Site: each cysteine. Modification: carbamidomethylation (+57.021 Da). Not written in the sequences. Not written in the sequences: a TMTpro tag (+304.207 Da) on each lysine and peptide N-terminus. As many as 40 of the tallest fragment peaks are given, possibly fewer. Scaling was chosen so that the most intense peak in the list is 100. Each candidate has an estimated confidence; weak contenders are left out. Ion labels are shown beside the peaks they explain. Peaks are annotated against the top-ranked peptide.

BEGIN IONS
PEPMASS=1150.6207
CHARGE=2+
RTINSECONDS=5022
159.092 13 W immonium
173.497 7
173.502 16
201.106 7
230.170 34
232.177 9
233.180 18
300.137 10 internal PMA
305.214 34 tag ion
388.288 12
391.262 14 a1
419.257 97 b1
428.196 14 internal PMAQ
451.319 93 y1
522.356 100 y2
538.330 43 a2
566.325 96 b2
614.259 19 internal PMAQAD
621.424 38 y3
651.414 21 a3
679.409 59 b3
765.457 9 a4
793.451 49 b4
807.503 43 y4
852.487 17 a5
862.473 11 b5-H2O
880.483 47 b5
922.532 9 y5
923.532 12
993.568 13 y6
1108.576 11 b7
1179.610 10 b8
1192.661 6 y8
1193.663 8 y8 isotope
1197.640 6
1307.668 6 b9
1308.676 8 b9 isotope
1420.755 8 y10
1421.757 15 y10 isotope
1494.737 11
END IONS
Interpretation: NFINSPMAQADWVAK
P(correct): 99%
Alternative assignments: nothing close
PTMs: only the fixed ones; Formula: C92[13C]14H164N22[15N]4O28S; Calculated mass: 2299.2280 Da; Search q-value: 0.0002; Measured neutral mass: 2299.227 Da; Residues whose order the peaks leave open: P6-M7

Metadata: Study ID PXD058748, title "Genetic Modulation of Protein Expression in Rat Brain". Source species: Rattus norvegicus. Recorded for this sample: material: whole brain. Protein digestion was performed with trypsin. The measurements used Orbitrap Fusion as the mass spectrometer and HCD for fragmentation.